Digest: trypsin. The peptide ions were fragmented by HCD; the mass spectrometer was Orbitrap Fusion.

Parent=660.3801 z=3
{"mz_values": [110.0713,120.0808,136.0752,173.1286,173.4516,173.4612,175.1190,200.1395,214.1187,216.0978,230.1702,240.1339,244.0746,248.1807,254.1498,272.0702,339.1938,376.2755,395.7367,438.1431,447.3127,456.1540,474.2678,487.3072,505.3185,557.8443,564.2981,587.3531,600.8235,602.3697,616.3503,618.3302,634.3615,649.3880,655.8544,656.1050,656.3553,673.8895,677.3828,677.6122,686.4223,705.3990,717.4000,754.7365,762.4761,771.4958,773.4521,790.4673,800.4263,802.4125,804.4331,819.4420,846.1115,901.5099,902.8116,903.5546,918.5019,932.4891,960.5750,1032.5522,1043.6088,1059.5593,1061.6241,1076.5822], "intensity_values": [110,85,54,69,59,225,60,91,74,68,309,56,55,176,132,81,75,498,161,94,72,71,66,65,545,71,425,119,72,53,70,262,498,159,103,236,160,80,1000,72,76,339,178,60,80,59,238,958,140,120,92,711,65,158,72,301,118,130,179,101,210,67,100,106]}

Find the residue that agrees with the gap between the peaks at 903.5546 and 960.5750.
Difference 57.0204, in line with glycine (G) (residue mass 57.0215).

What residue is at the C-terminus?
K, that is, lysine.

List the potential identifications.
[TMT6plex]-GYNLLLGTVNAEEK[TMT6plex], probability 0.99

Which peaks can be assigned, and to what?
imm(Y) at 136.08; internal-VN at 214.12; intact tag at 230.17; y(1) at 376.28; y(2)-H2O at 487.31; y(2) at 505.32; b(3) at 564.30; y(3)-H2O at 616.35; y(3) at 634.36; a(4) at 649.39; b(4) at 677.38; y(4) at 705.40; a(5) at 762.48; b(5) at 790.47; y(5)-NH3 at 802.41; y(5) at 819.44; b(6) at 903.55; y(6) at 918.50; b(7) at 960.58; b(8)-H2O at 1043.61; y(8)-NH3 at 1059.56; b(8) at 1061.62; y(8) at 1076.58